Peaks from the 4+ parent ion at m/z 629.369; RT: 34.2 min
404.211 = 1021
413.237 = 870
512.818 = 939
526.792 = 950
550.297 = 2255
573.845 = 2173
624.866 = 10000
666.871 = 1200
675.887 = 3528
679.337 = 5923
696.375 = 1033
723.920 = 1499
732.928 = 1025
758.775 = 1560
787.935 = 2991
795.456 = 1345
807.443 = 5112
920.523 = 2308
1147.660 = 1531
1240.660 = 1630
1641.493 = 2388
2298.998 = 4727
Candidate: QLTKLEVKEIADILLKEVFER (90%)
Modifications: none; Calculated mass: 2513.4469 Da; Share of listed intensity explained: 69%
Ion assignments:
413.237	int(IADI)
550.297	y4
573.845	y9++
624.866	p-H2O++++
666.871	y11++
675.887	b12-H2O++
679.337	y5
732.928	b13-NH3++
787.935	y13++
795.456	b7-NH3
807.443	y6
920.523	y7

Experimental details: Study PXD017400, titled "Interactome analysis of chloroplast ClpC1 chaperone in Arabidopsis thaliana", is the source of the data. Sample species: Arabidopsis thaliana. Sample conditions: material: rosette leaf, StrepTactin affinity eluate. Proteins were cut into peptides with trypsin. The mass spectrometer used for acquisition was Q Exactive.